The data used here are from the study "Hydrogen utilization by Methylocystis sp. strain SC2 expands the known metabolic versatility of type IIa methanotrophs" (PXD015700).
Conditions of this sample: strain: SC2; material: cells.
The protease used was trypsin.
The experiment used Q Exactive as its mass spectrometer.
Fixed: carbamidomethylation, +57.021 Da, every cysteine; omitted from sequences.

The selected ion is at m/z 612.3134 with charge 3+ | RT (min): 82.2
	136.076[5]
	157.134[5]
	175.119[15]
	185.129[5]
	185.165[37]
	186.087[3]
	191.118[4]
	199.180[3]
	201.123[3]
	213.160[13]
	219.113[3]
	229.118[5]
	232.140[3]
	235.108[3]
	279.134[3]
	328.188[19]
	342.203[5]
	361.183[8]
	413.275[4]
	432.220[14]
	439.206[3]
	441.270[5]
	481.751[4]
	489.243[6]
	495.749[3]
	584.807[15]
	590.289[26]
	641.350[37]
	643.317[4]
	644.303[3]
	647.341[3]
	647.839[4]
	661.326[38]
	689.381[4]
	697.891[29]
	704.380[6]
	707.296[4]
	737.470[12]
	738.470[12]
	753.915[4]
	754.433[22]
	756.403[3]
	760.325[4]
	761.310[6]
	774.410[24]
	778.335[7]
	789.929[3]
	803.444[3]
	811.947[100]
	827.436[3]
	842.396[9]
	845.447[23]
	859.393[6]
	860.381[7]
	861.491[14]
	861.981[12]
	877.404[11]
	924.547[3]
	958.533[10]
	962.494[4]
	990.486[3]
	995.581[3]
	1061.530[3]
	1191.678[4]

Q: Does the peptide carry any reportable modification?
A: No, none to report.

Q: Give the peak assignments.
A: 175.119 -> y1, 361.183 -> y3, 489.243 -> y4, 590.289 -> y5, 661.326 -> y6, 774.410 -> y7, 845.447 -> y8, 958.533 -> y9, 219.113 -> b2, 707.296 -> b7, 778.335 -> b8, 877.404 -> b9, 990.486 -> b10, 1061.530 -> b11, 643.317 -> y6-H2O, 644.303 -> y6-NH3, 756.403 -> y7-H2O, 827.436 -> y8-H2O, 760.325 -> b8-H2O, 761.310 -> b8-NH3, 859.393 -> b9-H2O, 860.381 -> b9-NH3, 191.118 -> a2, 962.494 -> a10

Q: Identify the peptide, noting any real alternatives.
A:
- FANTASDAVLAIATQGER (secure)

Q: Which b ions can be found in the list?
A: b2, b7, b8, b9, b10 and b11.

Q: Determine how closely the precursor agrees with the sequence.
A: The theoretical m/z is 612.3146, which gives an error of -2.0 ppm.